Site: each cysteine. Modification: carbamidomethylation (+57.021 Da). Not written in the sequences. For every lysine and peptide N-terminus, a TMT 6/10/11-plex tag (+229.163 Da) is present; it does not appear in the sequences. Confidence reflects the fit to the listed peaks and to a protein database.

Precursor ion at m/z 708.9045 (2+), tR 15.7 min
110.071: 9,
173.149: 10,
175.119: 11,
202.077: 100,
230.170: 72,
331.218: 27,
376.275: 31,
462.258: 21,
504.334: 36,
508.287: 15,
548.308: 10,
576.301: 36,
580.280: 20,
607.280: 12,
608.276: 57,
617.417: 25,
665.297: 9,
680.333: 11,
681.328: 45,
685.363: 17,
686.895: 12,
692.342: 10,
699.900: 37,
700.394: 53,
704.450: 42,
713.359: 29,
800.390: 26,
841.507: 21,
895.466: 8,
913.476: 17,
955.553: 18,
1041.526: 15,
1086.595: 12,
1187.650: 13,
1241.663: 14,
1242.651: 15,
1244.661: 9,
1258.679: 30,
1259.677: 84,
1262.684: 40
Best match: TMNHSIQK [very high, 99%]
Elemental formula: C55[13C]8H107N15[15N]2O17S
Theoretical neutral mass: 1415.7961 Da
Bonds covered: 7 of 7
Neutral mass: 1415.794 Da
Stretches of unproven order: none
Interpreted peaks:
110.071: 9 (H immonium),
173.149: 10 (none),
175.119: 11 (none),
202.077: 100 (none),
230.170: 72 (cleaved tag),
331.218: 27 (b1),
376.275: 31 (y1),
462.258: 21 (b2),
504.334: 36 (y2),
508.287: 15 (none),
548.308: 10 (a3),
576.301: 36 (b3),
580.280: 20 (none),
607.280: 12 (none),
608.276: 57 (none),
617.417: 25 (y3),
665.297: 9 (none),
680.333: 11 (none),
681.328: 45 (none),
685.363: 17 (a4),
686.895: 12 (none),
692.342: 10 (none),
699.900: 37 (p-H2O++),
700.394: 53 (p-NH3++),
704.450: 42 (y4),
713.359: 29 (b4),
800.390: 26 (b5),
841.507: 21 (y5),
895.466: 8 (b6-H2O),
913.476: 17 (b6),
955.553: 18 (y6),
1041.526: 15 (b7),
1086.595: 12 (y7),
1187.650: 13 (none),
1241.663: 14 (none),
1242.651: 15 (none),
1244.661: 9 (none),
1258.679: 30 (none),
1259.677: 84 (none),
1262.684: 40 (none)

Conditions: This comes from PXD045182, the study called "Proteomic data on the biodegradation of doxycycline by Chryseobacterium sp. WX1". The sample analysed here came from Chryseobacterium sp. P567. Recorded for this sample: strain: WX1; material: cells; time: 24 h; medium: doxycycline degradation medium. Proteins were proteolysed with trypsin. Note that the data were acquired on Orbitrap Exploris 480 with HCD fragmentation.